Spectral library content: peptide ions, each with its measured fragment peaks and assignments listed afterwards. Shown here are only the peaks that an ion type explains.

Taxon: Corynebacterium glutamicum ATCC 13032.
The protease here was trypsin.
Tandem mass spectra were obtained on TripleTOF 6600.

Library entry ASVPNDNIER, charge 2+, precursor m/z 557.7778
- 131.082 = 10.7 (a(2))
- 141.066 = 12.5 (b(2)-H2O)
- 159.077 = 13.2 (b(2))
- 175.120 = 59.9 (y(1))
- 240.138 = 14.5 (b(3)-H2O)
- 304.162 = 11.5 (y(2))
- 327.129 = 26.8 (int PND)
- 344.120 = 18.3 (int NDN)
- 417.246 = 10.8 (y(3))
- 441.177 = 28.2 (int PNDN)
- 514.261 = 23.4 (y(4)-NH3)
- 531.288 = 80.4 (y(4))
- 646.310 = 33.9 (y(5))
- 743.341 = 28.3 (y(6)-NH3)
- 760.366 = 100.0 (y(6))
- 840.382 = 12.4 (y(7)-NH3)
- 857.413 = 9.0 (y(7))
How sure: high, 99%

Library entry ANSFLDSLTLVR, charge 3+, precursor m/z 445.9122
- 120.081 = 42.2 (F immonium)
- 158.096 = 17.9 (a(2))
- 175.122 = 51.6 (y(1))
- 186.088 = 15.9 (b(2))
- 187.147 = 40.5 (int LT-CO)
- 215.141 = 35.3 (int LT)
- 255.112 = 24.9 (b(3)-H2O)
- 256.098 = 9.7 (b(3)-NH3)
- 257.161 = 17.8 (y(2)-NH3)
- 273.123 = 13.6 (b(3))
- 274.193 = 31.7 (y(2))
- 349.153 = 9.1 (int NSF)
- 387.274 = 43.3 (y(3))
- 471.289 = 9.7 (y(4)-NH3)
- 488.329 = 100.0 (y(4))
- 601.407 = 9.1 (y(5))
- 670.433 = 13.6 (y(6)-H2O)
- 688.444 = 21.7 (y(6))
- 785.458 = 26.2 (y(7)-H2O)
- 803.482 = 9.1 (y(7))
How sure: high, 99%